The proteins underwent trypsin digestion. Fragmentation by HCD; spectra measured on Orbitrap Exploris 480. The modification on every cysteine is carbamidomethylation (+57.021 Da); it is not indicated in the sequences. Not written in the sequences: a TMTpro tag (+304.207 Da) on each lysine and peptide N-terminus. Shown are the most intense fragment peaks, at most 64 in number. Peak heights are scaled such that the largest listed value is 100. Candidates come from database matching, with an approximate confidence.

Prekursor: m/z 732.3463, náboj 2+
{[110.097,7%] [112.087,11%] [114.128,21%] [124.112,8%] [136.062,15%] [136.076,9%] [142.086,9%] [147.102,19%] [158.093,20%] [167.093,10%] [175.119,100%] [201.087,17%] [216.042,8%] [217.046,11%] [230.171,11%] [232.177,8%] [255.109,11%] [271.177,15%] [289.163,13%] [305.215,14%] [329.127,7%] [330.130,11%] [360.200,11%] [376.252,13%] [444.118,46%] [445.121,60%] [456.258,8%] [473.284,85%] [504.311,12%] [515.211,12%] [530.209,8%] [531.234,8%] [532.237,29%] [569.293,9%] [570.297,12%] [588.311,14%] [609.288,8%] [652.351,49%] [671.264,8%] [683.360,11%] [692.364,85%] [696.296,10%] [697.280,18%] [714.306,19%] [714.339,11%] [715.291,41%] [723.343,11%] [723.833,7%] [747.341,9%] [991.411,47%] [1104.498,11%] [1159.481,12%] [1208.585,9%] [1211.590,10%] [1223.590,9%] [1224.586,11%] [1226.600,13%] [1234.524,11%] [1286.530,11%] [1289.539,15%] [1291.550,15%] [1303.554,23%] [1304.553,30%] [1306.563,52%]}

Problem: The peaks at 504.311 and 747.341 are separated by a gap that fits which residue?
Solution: A residue mass of 243.030, that of tyrosine (Y) with phosphorylation, matches the observed gap of 243.030.

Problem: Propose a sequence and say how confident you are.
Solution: AQY(ph)EDIANR
Conf.: 0.99

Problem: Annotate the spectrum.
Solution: imm R-17 at 112.087 | imm Y at 136.076 | y(1)-17 at 158.093 | y(1) at 175.119 | imm Y(ph) at 216.042 | y(2) at 289.163 | tag ion at 305.215 | y(3) at 360.200 | b(1) at 376.252 | y(4)-17 at 456.258 | y(4) at 473.284 | b(2) at 504.311 | y(5)-18 at 570.297 | y(5) at 588.311 | precursor-98^2+ at 683.360 | precursor-18^2+ at 723.343 | precursor-17^2+ at 723.833 | b(3) at 747.341 | b(5) at 991.411 | b(6) at 1104.498